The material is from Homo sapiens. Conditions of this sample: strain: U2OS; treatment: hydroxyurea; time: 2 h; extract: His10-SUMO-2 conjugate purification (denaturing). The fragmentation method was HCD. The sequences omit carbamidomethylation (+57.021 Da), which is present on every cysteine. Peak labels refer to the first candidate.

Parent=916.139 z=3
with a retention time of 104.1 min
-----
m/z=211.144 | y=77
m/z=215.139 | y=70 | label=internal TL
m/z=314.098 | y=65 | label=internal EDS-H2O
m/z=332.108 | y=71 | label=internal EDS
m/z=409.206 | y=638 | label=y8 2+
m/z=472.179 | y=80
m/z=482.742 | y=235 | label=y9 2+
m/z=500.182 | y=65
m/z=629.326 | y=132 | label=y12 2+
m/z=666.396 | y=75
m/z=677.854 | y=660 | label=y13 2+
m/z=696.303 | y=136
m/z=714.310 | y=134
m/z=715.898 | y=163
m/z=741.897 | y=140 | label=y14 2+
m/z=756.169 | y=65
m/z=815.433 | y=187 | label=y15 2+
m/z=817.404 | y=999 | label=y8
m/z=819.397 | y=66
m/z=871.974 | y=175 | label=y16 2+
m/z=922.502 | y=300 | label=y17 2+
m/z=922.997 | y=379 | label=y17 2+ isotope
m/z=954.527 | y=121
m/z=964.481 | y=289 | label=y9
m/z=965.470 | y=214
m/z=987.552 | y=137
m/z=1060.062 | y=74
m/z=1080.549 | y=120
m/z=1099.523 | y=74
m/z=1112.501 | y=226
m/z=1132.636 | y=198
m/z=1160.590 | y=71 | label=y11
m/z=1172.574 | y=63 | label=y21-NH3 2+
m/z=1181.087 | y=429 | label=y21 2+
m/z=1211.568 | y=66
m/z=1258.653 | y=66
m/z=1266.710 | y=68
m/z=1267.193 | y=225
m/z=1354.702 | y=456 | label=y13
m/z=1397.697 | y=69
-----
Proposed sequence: VASKEDSWTLFKPPPVFPVDNSSAK
Match probability: 90%
Modified residues: none; Protein's organism: Homo sapiens; Order not shown by the fragments: V1-K4, E5-W8, P15-V16, P18-K25